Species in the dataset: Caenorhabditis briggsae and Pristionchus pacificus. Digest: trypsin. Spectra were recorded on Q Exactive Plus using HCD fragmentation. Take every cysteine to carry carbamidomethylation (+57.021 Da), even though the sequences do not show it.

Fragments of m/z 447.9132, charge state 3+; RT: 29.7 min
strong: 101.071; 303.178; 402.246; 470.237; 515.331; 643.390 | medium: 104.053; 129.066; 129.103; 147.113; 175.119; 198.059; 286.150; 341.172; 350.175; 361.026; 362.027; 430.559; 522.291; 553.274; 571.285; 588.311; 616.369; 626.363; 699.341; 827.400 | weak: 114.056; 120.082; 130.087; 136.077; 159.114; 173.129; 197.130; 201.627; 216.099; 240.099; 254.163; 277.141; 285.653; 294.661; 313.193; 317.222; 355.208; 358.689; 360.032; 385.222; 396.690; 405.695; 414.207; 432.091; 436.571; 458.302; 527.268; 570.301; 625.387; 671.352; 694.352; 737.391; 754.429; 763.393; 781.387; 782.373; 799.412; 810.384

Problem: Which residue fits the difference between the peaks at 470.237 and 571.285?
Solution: The gap amounts to 101.048; the matching residue is threonine (T) at residue mass 101.048.

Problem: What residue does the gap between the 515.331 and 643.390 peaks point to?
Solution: Gap 128.059: glutamine (Q), residue mass 128.059.

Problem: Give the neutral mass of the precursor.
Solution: In daltons, 1340.718, from (m/z − 1.00728) × 3.

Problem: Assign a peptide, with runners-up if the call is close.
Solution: RPTDTQQLVQR
Estimated confidence: 0.99
Competing matches: -

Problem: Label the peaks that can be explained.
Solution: imm Q at 101.071, y1 at 175.119, y3^2+ at 201.627, b2 at 254.163, b5-18^2+ at 277.141, b5^2+ at 286.150, y2 at 303.178, b6-18^2+ at 341.172, b6^2+ at 350.175, b3 at 355.208, y3-17 at 385.222, y3 at 402.246, b7-17^2+ at 405.695, b7^2+ at 414.207, b4 at 470.237, y4 at 515.331, b5-18 at 553.274, b5 at 571.285, y5-17 at 626.363, y5 at 643.390, a6 at 671.352, b6 at 699.341, y6-17 at 754.429, a7 at 799.412, b7-17 at 810.384, b7 at 827.400

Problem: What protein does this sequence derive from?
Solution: AP complex subunit beta (WBGene00091984, A0A2A6BQS7, Pristionchus pacificus), residues 492 to 502.

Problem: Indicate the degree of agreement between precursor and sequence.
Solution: Theory gives m/z 447.9126; the error is then +1.3 ppm.

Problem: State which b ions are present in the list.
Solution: b2, b3, b4, b5, b6 and b7.